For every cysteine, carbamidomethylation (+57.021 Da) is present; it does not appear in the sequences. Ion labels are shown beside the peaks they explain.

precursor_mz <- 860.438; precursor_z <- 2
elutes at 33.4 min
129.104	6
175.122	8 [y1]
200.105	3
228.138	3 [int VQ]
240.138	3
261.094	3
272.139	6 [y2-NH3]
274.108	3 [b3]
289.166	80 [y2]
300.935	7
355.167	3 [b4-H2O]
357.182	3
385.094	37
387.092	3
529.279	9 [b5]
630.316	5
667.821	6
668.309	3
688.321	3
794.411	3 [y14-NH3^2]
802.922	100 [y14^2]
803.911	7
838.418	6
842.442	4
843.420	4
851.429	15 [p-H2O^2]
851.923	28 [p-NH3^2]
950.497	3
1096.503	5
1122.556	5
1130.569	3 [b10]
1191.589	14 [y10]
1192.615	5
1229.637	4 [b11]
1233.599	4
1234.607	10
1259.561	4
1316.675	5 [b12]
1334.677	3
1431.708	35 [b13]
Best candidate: DGTVRPNYVQVSDNR 0.99
PTMs: none; Molecular formula: C71H114N24O26; Bond coverage: 8 of 14; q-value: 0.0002; Organism: Carnobacterium divergens; Measured neutral mass: 1718.861 Da; Stretches of unproven order: G2-T3, V4-R5, P6-Q10

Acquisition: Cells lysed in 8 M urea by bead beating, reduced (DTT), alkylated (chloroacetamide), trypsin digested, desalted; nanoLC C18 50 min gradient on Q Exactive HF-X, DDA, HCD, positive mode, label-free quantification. The sample: material: bacterial cells; medium: meat simulation medium; time: exponential growth phase. Digestion protease: trypsin. The instrument was Q Exactive HF-X, and the fragmentation method was HCD.